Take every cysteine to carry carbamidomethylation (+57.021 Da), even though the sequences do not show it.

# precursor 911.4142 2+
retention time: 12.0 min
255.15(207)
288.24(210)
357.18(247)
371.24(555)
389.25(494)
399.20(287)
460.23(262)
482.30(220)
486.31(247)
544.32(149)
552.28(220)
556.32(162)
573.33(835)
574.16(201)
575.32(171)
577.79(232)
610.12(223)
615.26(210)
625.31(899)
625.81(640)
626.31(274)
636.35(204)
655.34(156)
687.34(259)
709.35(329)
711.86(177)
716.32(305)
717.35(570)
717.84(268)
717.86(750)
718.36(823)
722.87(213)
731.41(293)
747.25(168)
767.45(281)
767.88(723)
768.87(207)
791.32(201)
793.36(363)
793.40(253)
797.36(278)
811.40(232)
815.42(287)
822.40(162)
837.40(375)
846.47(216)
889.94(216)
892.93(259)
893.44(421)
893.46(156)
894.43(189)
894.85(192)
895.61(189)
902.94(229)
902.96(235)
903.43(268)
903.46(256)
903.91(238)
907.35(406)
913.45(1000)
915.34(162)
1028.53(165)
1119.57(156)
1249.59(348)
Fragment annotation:
552.28 y4
1249.59 y11
625.31 y11²⁺
717.35 y13²⁺ +PS
767.88 y14²⁺ +T
811.40 y15²⁺ +S
288.24 b3 +SIS
389.25 b4 +T
486.31 b5 +P
573.33 b6 +S
767.45 b8 +PP
1028.53 b11 +SSS
371.24 b4-H2O
574.16 b6 M+1
Proposed sequence: SISTPSPPSSSQNDFDR
Est. probability: 0.99
Other possibilities: nothing close
Molecular formula: C75H116N22O31
Calculated mass: 1820.8177 Da
Share of listed intensity explained: 30%
Bond coverage: 8 of 16
From protein: Sporulation protein RMD8 (RMD8, P43620)
Position in protein: 392-408
Protein's organism: Saccharomyces cerevisiae
Measured neutral mass: 1820.814 Da
Peptide ends: one end was not made by the enzyme

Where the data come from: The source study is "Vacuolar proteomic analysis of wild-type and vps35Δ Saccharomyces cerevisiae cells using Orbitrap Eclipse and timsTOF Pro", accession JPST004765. The sample is from Saccharomyces cerevisiae. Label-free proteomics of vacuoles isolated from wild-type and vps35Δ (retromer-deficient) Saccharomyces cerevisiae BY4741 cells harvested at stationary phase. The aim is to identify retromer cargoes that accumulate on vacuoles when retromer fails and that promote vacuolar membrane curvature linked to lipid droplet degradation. The enzyme used for digestion was trypsin. Expect fragment mass errors of up to 0.5 m/z.